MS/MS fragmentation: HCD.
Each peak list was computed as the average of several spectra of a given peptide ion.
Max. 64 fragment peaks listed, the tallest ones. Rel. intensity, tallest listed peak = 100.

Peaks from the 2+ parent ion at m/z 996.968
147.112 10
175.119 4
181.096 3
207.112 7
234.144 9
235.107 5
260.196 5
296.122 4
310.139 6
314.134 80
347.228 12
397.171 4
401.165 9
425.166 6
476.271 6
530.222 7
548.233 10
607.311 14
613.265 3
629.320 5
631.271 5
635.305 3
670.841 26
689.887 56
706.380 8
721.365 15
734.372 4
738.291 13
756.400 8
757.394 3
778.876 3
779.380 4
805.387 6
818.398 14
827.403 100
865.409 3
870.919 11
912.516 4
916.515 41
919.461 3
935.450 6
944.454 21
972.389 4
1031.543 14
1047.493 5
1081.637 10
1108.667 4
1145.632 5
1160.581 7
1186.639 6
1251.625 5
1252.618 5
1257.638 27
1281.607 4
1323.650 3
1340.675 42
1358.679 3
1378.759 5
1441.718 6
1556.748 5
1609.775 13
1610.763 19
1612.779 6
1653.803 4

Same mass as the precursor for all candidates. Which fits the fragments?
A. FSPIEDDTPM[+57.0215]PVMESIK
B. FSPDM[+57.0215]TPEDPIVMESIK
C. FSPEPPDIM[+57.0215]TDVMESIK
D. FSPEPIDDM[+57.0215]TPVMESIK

B (FSPDM[+57.0215]TPEDPIVMESIK). Matches among the b and y ions: 7 for A, 13 for B, 7 for C and 7 for D.

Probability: 85%
Runners-up: [+57.0215]-FSPDMTPEDPIVMESIK, probability 10%; FSPD[+57.0215]MTPEDPIVMESIK, probability 5%
Assignments (top candidate): 147.11 (y1) | 260.20 (y2) | 347.23 (y3) | 476.27 (y4) | 607.31 (y5) | 706.38 (y6) | 916.52 (y8) | 1031.54 (y9) | 1160.58 (y10) | 1257.64 (y11) | 629.32 (y11++) | 1358.68 (y12) | 235.11 (b2) | 1340.68 (y12-H2O) | 670.84 (y12-H2O++) | 870.92 (y15-H2O++) | 207.11 (a2)